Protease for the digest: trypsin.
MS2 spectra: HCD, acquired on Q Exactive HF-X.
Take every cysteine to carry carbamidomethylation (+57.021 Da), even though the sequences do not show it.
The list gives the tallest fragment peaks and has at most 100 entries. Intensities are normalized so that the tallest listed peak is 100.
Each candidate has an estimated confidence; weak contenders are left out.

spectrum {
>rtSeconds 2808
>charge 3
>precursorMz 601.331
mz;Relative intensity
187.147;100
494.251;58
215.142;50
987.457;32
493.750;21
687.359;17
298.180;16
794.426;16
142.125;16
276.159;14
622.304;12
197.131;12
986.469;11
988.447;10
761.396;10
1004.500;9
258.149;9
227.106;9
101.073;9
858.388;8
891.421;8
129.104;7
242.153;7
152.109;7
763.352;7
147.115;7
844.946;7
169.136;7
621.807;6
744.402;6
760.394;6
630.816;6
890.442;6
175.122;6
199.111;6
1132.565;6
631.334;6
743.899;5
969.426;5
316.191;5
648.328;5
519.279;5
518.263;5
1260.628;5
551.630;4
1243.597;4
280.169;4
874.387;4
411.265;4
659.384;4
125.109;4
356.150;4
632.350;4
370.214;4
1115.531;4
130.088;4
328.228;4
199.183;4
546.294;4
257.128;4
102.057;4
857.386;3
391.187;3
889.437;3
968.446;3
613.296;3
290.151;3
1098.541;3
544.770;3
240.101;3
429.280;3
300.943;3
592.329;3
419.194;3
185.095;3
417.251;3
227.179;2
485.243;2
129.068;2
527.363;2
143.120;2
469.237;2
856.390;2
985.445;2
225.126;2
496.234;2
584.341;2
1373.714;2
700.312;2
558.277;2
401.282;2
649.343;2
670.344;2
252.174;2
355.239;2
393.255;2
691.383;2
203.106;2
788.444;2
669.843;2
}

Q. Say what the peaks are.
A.
147.115: y(1) +K
276.159: y(2) +E
391.187: y(3) +D
519.279: y(4) +K
648.328: y(5) +E
763.352: y(6) +D
891.421: y(7) +Q
1004.500: y(8) +L
1132.565: y(9) +Q
1260.628: y(10) +Q
630.816: y(10)++
1373.714: y(11) +I
687.359: y(11)++
743.899: y(12)++ +L
794.426: y(13)++ +T
844.946: y(14)++ +T
215.142: b(2) +LT
316.191: b(3) +T
429.280: b(4) +L
129.104: y(1)-H2O
130.088: y(1)-NH3
258.149: y(2)-H2O
874.387: y(7)-NH3
493.750: y(8)-H2O++
1115.531: y(9)-NH3
558.277: y(9)-NH3++
1243.597: y(10)-NH3
621.807: y(10)-H2O++
622.304: y(10)-NH3++
197.131: b(2)-H2O
298.180: b(3)-H2O
411.265: b(4)-H2O
187.147: a(2)
401.282: a(4)
185.095: TT-H2O internal
199.183: LI-CO internal
203.106: TT internal
227.179: LI internal
242.153: IQ internal
257.128: QQ internal
328.228: TLI internal
355.239: LIQ internal
370.214: IQQ internal
485.243: QLQD internal
101.073: imm. Q
102.057: imm. E
744.402: y(12)++ M+1

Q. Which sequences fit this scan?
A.
* LTTLIQQLQDEKDEK (confidence 99%)
Probable second peptide in the scan: LTPEELVEDR [z=2] - y(1) 175.122, y(2) 290.151, y(3) 419.194, y(4) 518.263, y(6) 760.394, y(7) 889.437